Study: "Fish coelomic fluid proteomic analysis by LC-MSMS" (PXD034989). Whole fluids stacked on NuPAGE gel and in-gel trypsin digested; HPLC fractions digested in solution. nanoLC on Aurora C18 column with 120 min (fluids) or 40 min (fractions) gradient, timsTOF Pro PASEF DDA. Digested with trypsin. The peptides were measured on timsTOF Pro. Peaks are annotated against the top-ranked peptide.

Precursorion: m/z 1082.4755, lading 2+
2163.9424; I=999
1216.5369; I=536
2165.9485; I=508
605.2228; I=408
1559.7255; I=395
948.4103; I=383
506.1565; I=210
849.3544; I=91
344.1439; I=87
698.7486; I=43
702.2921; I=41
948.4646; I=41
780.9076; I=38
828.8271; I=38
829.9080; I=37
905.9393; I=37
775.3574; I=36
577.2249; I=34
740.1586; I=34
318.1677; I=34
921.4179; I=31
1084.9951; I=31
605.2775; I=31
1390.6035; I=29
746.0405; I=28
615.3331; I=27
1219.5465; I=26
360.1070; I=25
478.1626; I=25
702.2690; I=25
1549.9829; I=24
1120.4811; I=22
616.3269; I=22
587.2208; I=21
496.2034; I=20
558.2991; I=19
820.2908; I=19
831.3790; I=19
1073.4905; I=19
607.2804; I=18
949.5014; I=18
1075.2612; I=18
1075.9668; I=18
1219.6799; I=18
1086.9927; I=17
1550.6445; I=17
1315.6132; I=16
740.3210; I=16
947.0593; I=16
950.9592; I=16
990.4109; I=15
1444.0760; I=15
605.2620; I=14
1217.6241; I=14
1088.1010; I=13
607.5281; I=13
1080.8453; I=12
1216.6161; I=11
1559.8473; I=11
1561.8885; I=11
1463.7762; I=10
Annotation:
y5: 558.30
y6 +G: 615.33
y7 +C(cam): 775.36
y11: 1216.54
y12 +V: 1315.61
y14 +PF: 1559.73
y15 2+ +V: 829.91
b4: 506.16
b5 +V: 605.22
b6 +P: 702.27
b7 +F: 849.35
b8 +V: 948.41
b5-H2O: 587.22
a4: 478.16
a5: 577.22
parent-H2O 2+: 1073.49
parent: 2163.94
int DEV: 344.14
Peptide: C(cam)TDEVPFVPESQC(cam)GPGQTR, 0.90
Mods: carbamidomethylation on C1 and carbamidomethylation on C13 | Molecular formula: C89H138N26O33S2 | Theoretical neutral mass: 2162.9361 Da | Precursor error: +0.2 ppm | Explained intensity: 70% | Backbone bonds with an ion: 8 of 18 | Source protein: Complement component 6, duplicate 2 (LOC116034818, A0A8D0DE00) | Measured neutral mass: 2162.936 Da | Order not shown by the fragments: C1-E4, P9-Q12, P15-R19